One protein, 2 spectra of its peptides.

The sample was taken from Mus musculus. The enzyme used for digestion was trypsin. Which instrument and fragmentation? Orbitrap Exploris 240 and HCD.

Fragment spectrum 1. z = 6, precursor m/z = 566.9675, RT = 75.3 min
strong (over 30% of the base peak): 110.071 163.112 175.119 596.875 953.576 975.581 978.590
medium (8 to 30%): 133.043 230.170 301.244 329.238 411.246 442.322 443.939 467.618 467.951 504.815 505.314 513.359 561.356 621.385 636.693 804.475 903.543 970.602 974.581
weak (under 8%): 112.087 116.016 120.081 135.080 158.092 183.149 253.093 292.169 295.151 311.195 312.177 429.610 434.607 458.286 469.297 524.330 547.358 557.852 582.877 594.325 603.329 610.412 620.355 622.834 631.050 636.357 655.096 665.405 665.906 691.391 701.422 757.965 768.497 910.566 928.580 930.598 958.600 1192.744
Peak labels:
110.07	imm(H)
175.12	y1
596.88	b9²⁺
411.25	y3
230.17	cleaved tag
443.94	b10³⁺
467.95	b11³⁺ 13C
467.62	b11³⁺
561.36	b8²⁺
621.39	y5
505.31	b12³⁺
133.04	imm(C(cam))
636.69	b15³⁺ 13C
504.82	b7²⁺
120.08	imm(F)
312.18	y2
636.36	b15³⁺
524.33	y4
665.91	b10²⁺ 13C
665.41	b10²⁺
295.15	y2-NH3
112.09	imm(R-NH3)
311.20	y5²⁺
158.09	y1-NH3
1192.74	b9
469.30	b6²⁺
Plausible peptides: {"[TMT6plex]-LRPLMPAIAHALFMDITHDNEC[Carbamidomethyl]PIVHR": "near certain"}

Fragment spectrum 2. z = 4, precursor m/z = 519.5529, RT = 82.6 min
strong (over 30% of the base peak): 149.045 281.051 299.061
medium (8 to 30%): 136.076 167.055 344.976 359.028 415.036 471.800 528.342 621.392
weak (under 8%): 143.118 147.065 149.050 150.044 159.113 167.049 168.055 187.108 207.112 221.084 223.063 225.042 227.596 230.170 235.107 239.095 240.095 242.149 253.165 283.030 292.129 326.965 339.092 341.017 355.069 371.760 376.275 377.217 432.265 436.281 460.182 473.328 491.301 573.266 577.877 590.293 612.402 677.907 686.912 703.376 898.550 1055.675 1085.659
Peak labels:
528.34	y7²⁺
621.39	y9²⁺
471.80	y6²⁺
136.08	imm(Y)
686.91	y10²⁺
371.76	y4²⁺
473.33	y2
577.88	y8²⁺
436.28	y5²⁺
292.13	b3
230.17	cleaved tag
207.11	a2
612.40	y3-NH3
590.29	b6
376.28	y1
242.15	int AGL
235.11	b2
703.38	b7
1055.68	y7
677.91	y10-H2O²⁺
573.27	b6-NH3
Plausible peptides: {"YAGLQGLMSVLAEIRPK[TMT6plex]": "near certain"}

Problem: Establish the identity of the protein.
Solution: Glycogen debranching enzyme (Agl, F8VPN4).